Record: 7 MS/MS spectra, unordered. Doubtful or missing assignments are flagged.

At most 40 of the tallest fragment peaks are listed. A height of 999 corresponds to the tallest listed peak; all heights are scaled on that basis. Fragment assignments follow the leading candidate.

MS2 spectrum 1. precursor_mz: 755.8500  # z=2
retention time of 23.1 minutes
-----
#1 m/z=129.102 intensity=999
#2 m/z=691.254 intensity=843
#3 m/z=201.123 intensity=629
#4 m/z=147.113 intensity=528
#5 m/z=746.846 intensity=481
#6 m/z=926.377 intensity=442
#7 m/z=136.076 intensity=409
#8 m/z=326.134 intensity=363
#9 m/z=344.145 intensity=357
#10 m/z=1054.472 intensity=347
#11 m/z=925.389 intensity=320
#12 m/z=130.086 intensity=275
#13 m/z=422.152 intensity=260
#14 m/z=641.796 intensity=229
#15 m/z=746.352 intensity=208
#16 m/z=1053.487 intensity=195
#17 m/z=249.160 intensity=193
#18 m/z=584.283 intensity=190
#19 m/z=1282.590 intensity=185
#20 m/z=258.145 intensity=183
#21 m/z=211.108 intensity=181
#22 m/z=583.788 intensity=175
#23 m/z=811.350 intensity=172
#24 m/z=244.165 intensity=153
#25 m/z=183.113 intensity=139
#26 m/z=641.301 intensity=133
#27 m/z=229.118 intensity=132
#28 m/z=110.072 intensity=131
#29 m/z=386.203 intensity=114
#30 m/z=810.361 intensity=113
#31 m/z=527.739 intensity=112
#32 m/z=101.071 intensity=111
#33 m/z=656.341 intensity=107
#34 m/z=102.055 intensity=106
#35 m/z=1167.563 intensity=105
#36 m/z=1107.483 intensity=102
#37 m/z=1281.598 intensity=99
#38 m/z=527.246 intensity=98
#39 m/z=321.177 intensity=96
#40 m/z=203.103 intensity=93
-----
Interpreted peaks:
  147.113 y1
  811.350 y6
  926.377 y7
  1054.472 y8
  527.739 y8++
  1167.563 y9
  584.283 y9++
  1282.590 y10
  641.796 y10++
  229.118 b2
  344.145 b3
  1107.483 b9
  129.102 y1-H2O
  130.086 y1-NH3
  258.145 y2-NH3
  386.203 y3-H2O
  211.108 b2-H2O
  326.134 b3-H2O
  102.055 a1
  201.123 a2
  746.846 precursor-H2O++
  101.071 imm Q
  136.076 imm Y
Candidates, best first:
1. EVDLKDYEDQ[Deamidated]QK: low
2. EVDLKDYEDQQ[Deamidated]K: low
From protein: Fibrinogen alpha chain (FGA, P02671)
Position in protein: 191-202
Measured neutral mass: 1509.685 Da

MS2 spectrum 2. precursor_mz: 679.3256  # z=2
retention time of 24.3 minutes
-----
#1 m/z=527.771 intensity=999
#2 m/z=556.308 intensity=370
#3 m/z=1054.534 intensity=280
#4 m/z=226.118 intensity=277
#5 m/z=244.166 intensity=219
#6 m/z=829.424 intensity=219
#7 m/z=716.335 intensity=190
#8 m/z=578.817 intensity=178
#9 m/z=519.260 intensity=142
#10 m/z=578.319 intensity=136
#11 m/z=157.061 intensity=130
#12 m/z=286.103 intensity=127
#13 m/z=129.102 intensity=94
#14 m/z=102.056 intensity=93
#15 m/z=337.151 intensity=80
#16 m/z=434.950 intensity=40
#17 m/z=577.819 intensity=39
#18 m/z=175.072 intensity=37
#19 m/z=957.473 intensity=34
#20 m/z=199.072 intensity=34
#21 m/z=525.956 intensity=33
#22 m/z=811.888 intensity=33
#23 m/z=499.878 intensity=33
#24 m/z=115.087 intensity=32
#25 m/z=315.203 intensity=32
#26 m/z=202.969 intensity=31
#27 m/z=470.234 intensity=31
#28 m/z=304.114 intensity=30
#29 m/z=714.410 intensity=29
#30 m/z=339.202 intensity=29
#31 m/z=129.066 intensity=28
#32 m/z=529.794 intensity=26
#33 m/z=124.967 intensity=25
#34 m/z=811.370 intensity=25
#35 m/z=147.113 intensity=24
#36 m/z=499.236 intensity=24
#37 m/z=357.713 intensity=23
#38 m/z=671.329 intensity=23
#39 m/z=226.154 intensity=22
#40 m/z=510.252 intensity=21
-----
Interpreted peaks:
  147.113 y1
  244.166 y2
  315.203 y3
  556.308 y6
  716.335 y7
  829.424 y8
  1054.534 y10
  527.771 y10++
  175.072 b2
  304.114 b3
  129.102 y1-H2O
  226.154 y2-H2O
  470.234 y9-H2O++
  519.260 y10-NH3++
  157.061 b2-H2O
  286.103 b3-H2O
  226.118 internal PQ
  339.202 internal PQL
  499.236 internal PQLC[Carbamidomethyl]
  102.056 imm E
Candidates, best first:
1. SSEPQLC[Carbamidomethyl]PGSAPK: very high
Mods: carbamidomethylation on C7
Error: +1.7 ppm
Share of listed intensity explained: 79%
From protein: SH2 domain-containing protein 3C (SH2D3C, Q8N5H7)
Position in protein: 446-458
Measured neutral mass: 1356.637 Da
Order taken from the database: P4-Q5, P8-S10

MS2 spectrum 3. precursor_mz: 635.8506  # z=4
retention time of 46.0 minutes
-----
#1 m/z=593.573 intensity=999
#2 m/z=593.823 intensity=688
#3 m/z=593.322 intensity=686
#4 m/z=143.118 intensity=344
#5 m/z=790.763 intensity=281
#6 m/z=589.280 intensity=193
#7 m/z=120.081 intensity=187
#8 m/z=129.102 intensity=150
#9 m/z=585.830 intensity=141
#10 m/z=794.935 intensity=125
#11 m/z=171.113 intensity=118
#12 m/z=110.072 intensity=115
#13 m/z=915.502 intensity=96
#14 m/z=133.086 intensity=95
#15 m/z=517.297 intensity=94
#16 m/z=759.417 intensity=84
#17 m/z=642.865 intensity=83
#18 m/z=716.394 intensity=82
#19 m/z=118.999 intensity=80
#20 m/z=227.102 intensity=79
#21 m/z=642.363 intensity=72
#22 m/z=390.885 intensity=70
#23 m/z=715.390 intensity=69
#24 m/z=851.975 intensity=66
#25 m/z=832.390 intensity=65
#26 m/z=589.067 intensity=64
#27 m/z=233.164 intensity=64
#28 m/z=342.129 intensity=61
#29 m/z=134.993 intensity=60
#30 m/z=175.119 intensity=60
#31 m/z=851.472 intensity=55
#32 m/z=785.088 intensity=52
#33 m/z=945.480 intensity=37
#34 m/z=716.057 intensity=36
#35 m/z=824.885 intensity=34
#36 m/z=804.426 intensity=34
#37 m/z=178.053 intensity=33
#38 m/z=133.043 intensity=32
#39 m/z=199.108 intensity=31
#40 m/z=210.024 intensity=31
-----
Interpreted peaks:
  175.119 y1
  517.297 y9++
  585.830 y10++
  390.885 y10+++
  642.363 y11++
  759.417 y13++
  794.935 y14++
  851.472 y15++
  915.502 y16++
  715.390 y19+++
  790.763 y21+++
  593.322 y21++++
  171.113 b2
  143.118 a2
  342.129 internal PED
  110.072 imm H
  120.081 imm F
  593.573 y21++++ M+1
  593.823 y21++++ M+2
  642.865 y11++ M+1
  851.975 y15++ M+1
Candidates, best first:
1. AVPEDAKQLASFLHGNASLLFRR: high
Mods: none
Error: +2.9 ppm
Share of listed intensity explained: 78%
From protein: Breast cancer anti-estrogen resistance protein 1 (BCAR1, P56945)
Position in protein: 585-607
Measured neutral mass: 2539.373 Da
Order taken from the database: A1-V2, P3-E4, D5-K7, S11-F12, G15-R22

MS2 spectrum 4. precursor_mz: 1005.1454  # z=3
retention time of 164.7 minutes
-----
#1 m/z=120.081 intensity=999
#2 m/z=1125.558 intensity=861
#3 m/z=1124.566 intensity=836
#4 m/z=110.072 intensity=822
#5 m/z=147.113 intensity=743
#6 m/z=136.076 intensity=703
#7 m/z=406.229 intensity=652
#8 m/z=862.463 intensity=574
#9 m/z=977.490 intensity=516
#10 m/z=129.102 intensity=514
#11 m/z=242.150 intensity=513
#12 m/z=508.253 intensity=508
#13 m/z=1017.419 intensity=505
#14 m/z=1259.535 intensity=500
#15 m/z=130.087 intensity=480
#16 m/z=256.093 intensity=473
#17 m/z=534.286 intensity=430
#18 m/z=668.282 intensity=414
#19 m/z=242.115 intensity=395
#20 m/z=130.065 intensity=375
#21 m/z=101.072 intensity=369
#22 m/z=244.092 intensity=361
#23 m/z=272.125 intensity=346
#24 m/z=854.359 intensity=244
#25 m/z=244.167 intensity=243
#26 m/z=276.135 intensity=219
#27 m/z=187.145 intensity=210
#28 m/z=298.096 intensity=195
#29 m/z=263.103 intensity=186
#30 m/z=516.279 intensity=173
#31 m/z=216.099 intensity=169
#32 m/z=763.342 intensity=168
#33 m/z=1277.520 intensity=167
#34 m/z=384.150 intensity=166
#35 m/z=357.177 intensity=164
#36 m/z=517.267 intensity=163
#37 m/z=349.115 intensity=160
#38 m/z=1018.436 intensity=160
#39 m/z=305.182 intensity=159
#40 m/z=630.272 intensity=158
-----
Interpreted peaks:
  147.113 y1
  305.182 y3
  406.229 y4
  534.286 y5
  862.463 y8
  977.490 y9
  1124.566 y10
  272.125 b3
  508.253 b5
  668.282 b6
  854.359 b7
  1017.419 b8
  129.102 y1-H2O
  130.087 y1-NH3
  516.279 y5-H2O
  517.267 y5-NH3
  216.099 internal TN
  242.150 internal LQ
  244.092 internal QD
  263.103 internal FD
  298.096 internal HC[Carbamidomethyl]
  357.177 internal LQD
  101.072 imm Q
  110.072 imm H
  120.081 imm F
  136.076 imm Y
Candidates, best first:
1. GDVVHC[Carbamidomethyl]WYTGTLQDGTVFDTNIQTSAK: high
Mods: carbamidomethylation on C6
Error: +7.3 ppm
Share of listed intensity explained: 73%
From protein: Peptidyl-prolyl cis-trans isomerase FKBP3 (FKBP3, Q00688)
Position in protein: 128-154
Measured neutral mass: 3012.414 Da
Order taken from the database: G1-V3, V4-H5, T9-V17, T20-I22, S25-A26

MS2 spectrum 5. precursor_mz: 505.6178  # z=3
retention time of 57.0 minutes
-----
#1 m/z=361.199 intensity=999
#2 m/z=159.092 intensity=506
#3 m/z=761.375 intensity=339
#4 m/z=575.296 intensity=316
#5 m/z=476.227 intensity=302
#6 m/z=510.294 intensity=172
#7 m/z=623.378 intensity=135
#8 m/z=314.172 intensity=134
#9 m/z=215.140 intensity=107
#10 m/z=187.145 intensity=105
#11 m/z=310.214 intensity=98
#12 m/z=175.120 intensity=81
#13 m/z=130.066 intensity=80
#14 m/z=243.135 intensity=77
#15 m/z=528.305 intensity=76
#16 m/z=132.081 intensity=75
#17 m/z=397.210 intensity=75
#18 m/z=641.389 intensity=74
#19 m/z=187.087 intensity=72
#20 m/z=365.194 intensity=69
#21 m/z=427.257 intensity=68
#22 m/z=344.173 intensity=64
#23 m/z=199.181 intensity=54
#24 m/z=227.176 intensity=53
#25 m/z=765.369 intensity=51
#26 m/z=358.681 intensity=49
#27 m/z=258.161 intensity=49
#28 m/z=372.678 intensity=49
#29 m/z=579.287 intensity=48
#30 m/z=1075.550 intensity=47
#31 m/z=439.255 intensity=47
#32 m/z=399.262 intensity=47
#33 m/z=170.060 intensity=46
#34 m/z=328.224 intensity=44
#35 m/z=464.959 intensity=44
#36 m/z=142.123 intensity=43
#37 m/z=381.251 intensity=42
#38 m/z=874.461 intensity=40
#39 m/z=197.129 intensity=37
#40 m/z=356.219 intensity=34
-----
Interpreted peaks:
  175.120 y1
  361.199 y2
  476.227 y3
  575.296 y4
  761.375 y5
  874.461 y6
  215.140 b2
  328.224 b3
  641.389 b6
  344.173 y2-NH3
  372.678 y5-NH3++
  197.129 b2-H2O
  310.214 b3-H2O
  623.378 b6-H2O
  187.145 a2
  199.181 internal IL-CO
  227.176 internal IL
  243.135 internal LE
  314.172 internal LEA
  356.219 internal ILE
  427.257 internal ILEA
  159.092 imm W
Candidates, best first:
1. LTILEALWVDWR: very high
Mods: none
Error: +1.5 ppm
Share of listed intensity explained: 77%
From protein: Ligand-gated cation channel ZACN (ZACN, Q401N2)
Position in protein: 120-131
Measured neutral mass: 1513.832 Da
Order taken from the database: L1-T2, L4-A6

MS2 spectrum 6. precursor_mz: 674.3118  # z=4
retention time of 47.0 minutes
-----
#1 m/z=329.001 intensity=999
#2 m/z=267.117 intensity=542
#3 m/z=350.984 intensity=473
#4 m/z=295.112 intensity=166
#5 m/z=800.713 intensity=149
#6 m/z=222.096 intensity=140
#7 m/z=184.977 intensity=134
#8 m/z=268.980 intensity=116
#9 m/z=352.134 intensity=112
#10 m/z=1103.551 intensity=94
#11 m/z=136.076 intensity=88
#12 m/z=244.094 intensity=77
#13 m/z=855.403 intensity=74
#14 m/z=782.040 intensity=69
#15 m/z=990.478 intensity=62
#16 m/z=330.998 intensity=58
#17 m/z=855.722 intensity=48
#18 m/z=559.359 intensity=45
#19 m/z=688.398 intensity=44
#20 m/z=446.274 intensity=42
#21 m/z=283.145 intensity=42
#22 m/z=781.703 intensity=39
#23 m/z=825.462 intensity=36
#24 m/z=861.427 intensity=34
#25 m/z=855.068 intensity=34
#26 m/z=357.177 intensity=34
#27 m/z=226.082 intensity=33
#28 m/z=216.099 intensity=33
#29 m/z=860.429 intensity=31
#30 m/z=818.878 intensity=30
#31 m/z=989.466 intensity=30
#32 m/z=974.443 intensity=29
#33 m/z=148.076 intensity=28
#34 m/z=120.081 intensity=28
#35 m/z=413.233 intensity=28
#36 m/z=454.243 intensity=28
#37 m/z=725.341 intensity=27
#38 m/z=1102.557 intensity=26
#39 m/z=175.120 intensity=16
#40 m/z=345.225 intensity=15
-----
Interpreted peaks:
  175.120 y1
  345.225 y3
  446.274 y4
  559.359 y5
  688.398 y6
  825.462 y7
  413.233 y7++
  1103.551 y9
  818.878 y14++
  781.703 y21+++
  800.713 y22+++
  855.068 y23+++
  295.112 b2
  352.134 b3
  267.117 a2
  120.081 imm F
  136.076 imm Y
  782.040 y21+++ M+1
  855.403 y23+++ M+1
Candidates, best first:
1. MYGPGGGKYFSTTEDYDHEITGLR: high
Mods: none
Error: +4.2 ppm
Share of listed intensity explained: 40%
From protein: Pancreatic adenocarcinoma up-regulated factor (ZG16B, Q96DA0)
Position in protein: 19-42
Measured neutral mass: 2693.218 Da
Order taken from the database: P4-F10, S11-D15, Y16-D17, G22-L23

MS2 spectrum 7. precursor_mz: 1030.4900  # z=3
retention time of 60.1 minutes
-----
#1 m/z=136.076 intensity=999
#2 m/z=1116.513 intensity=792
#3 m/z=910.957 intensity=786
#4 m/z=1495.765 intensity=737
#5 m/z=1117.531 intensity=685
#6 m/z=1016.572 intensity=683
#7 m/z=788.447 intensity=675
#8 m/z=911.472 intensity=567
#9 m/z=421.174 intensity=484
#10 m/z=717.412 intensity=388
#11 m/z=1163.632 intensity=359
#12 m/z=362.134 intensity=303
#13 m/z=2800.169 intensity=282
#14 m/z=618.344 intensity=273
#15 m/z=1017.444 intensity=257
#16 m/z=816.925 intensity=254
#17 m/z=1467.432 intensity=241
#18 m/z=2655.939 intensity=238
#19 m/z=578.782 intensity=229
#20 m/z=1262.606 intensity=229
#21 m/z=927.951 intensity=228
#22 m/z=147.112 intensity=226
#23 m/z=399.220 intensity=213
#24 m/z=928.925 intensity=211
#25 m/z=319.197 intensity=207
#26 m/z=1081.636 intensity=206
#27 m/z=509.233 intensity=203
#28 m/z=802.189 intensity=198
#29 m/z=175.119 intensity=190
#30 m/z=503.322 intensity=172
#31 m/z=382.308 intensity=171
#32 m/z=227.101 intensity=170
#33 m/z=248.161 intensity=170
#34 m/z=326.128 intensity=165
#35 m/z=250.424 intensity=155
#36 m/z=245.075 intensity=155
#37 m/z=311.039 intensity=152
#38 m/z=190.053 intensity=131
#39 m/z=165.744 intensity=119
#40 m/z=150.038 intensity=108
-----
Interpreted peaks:
  147.112 y1
  248.161 y2
  319.197 y3
  503.322 y5
  618.344 y6
  717.412 y7
  788.447 y8
  1016.572 y10
  1163.632 y11
  1495.765 y15
  421.174 b3
  1017.444 b9
  1116.513 b10
  227.101 internal PE
  399.220 internal DLAV
  136.076 imm Y
Candidates, best first:
1. QEYPEGVDVVYESVGGAM[Oxidation]FDLAVDALATK: high
Mods: oxidation on M18
Error: -3.4 ppm
Share of listed intensity explained: 52%
From protein: Prostaglandin reductase 3 (PTGR3, Q8N4Q0)
Position in protein: 235-263
Measured neutral mass: 3088.448 Da
Order taken from the database: Q1-Y3, P4-V9, Y11-V14, G15-M18, D20-L21, A25-L26

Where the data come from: Sample origin: Homo sapiens. The protein sample was treated with trypsin for digestion. The technique used to fragment the peptides was HCD.